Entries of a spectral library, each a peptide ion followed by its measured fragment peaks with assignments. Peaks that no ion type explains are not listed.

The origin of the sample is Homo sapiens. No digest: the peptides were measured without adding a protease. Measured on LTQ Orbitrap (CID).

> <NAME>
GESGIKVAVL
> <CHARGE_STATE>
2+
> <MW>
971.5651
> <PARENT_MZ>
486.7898
m/z	intensidad	asignación
159.076	20	a2+
187.071	45	b2+
231.170	90	y2+
274.102	31	b3+
299.207	16	internal GIK
302.207	11	y3+
331.124	10	b4+
371.706	11	b8++
384.751	27	y8-H2O++
386.239	18	internal SGIK
393.756	31	y8++
398.275	88	internal GIKV
401.274	36	y4+
412.234	85	b9-H2O++
416.213	17	a5+
421.241	266	b9++
426.197	57	b5-H2O+
444.208	148	b5+
477.782	386	prec-H2O++
529.370	177	y5+
572.303	42	b6+
642.453	31	y6+
671.371	45	b7+
699.475	65	y7+
724.398	32	b8-H2O+
742.408	229	b8+
786.507	239	y8+
823.466	154	b9-H2O+
841.476	1000	b9+
Probability correct: 0.99

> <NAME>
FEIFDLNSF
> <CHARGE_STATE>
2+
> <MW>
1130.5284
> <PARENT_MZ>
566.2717
m/z	intensidad	asignación
202.082	64	internal NS
253.118	136	y2+
277.118	71	b2+
349.150	54	y3-H2O+
350.135	82	y3-NH3+
367.161	573	y3+
390.202	129	b3+
463.218	80	y4-NH3+
480.244	139	y4+
537.271	188	b4+
557.265	670	prec-H2O++
595.272	175	y5+
652.297	257	b5+
742.341	178	y6+
765.382	1000	b6+
879.424	254	b7+
966.456	239	b8+
Probability correct: 0.98